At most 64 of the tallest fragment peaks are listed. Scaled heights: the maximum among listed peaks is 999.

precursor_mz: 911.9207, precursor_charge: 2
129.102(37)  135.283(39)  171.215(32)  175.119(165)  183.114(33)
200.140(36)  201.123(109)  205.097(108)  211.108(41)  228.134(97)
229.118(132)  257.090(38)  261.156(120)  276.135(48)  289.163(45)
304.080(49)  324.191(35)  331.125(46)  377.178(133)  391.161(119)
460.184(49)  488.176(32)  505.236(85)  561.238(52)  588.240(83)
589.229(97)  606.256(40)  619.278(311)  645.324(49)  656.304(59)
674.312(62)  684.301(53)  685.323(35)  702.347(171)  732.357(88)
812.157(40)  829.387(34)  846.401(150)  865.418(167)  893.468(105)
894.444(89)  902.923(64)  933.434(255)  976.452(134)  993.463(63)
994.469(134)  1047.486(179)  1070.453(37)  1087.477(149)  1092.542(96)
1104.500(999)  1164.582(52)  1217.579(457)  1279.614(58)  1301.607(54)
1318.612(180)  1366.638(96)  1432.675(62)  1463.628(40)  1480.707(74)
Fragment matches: 175.12 y1; 200.14 internal NI-CO; 205.10 b2; 228.13 internal NI; 276.14 b3; 331.13 internal N(deam)NT; 377.18 y3; 391.16 b4; 488.18 b5-NH3; 505.24 y4; 588.24 b6-H2O; 589.23 b6-NH3; 606.26 b6; 619.28 y5; 732.36 y6; 829.39 y7-NH3; 846.40 y7; 902.92 precursor-H2O(2+); 933.43 y8; 1047.49 y9; 1087.48 y10-NH3; 1104.50 y10; 1217.58 y11; 1301.61 y12-NH3; 1318.61 b13; 1432.68 y13
Ranking:
  FGAN(deam)NTLGNSNINQSDR [high]
Modifications: deamidation on N4 | Elemental formula: C73H115N25O30 | Precursor mass error: +1.5 ppm | Share of listed intensity explained: 63% | Precursor neutral mass: 1821.827 Da | Residues whose order the peaks leave open: F1-G2, N5-T6, S15-D16

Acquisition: Material from Maribacter sp. MAR_2009_72 was analysed. Digested with trypsin. The peptide ions were fragmented by HCD; the mass spectrometer was Q Exactive HF.